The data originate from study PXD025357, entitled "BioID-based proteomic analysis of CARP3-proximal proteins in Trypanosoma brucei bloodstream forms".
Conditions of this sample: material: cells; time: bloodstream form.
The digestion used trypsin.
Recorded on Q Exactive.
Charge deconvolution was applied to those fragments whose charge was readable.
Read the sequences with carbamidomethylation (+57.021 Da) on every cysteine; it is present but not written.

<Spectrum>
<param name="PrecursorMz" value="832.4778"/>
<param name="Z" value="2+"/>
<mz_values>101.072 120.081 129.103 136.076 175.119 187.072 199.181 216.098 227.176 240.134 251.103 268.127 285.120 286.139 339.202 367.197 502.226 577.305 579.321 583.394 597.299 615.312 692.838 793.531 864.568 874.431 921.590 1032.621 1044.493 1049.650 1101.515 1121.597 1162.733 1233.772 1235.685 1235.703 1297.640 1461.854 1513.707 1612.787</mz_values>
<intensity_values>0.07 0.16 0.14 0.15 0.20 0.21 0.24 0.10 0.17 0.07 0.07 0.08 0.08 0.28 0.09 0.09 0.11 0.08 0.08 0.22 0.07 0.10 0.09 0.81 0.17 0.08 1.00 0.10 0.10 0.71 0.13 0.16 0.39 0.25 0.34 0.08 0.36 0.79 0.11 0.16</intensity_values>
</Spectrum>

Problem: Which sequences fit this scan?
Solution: GASSQALQGAPLPVVIR
Est. probability: 99%
Runners-up: -

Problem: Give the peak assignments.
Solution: 101.072 = a2; 175.119 = y1; 216.098 = b3; 285.120 = b4-H2O; 339.202 = GAPL internal; 502.226 = b6; 583.394 = y5; 597.299 = b7-H2O; 615.312 = b7; 793.531 = y7; 864.568 = y8; 921.590 = y9; 1032.621 = y10-NH3; 1049.650 = y10; 1162.733 = y11; 1233.772 = y12

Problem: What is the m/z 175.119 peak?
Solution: Identity of m/z 175.119: y1 - the last residue (R), charge 1+.

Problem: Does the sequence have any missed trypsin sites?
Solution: None.